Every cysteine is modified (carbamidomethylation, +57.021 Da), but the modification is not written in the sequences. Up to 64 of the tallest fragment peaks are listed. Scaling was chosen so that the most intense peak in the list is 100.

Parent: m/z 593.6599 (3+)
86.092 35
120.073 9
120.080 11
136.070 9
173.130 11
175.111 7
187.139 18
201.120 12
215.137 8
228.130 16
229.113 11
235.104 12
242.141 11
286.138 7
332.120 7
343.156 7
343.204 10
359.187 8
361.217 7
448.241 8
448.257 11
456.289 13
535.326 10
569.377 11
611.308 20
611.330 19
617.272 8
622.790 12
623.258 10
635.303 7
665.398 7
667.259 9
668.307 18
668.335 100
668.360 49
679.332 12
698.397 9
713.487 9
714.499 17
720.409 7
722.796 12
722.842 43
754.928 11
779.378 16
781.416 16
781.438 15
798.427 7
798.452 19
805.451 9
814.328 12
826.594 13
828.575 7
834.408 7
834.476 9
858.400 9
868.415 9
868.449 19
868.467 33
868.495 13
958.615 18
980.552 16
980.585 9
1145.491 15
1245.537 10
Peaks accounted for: y3 (361.217) | y4 (448.257) | y5 (611.308) | y6 (668.335) | y7 (781.416) | y8 (868.449) | b2 (215.137) | b4 (456.289) | b5 (569.377) | b7 (798.427) | y3-H2O (343.204) | b6-H2O (665.398) | b9-H2O (980.552)
Leading candidate: TLQLLNDLSIGYSSVR
How sure: 0.99
Mods: none; Formula: C78H131N21O26; Theoretical neutral mass: 1777.9574 Da; Precursor mass error: +0.3 ppm; Bond coverage: 10 of 15; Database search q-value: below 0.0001; Species: Homo sapiens; Observed mass: 1777.958 Da; Residues whose order the peaks leave open: T1-L2, Q3-L4, N6-D7, S14-R16

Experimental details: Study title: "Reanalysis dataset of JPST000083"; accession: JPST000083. The sample was taken from Homo sapiens. Sample details: strain: 414C2 induced pluripotent stem cell line; material: cells. Protein cleavage by trypsin. Acquisition instrument: TripleTOF 5600.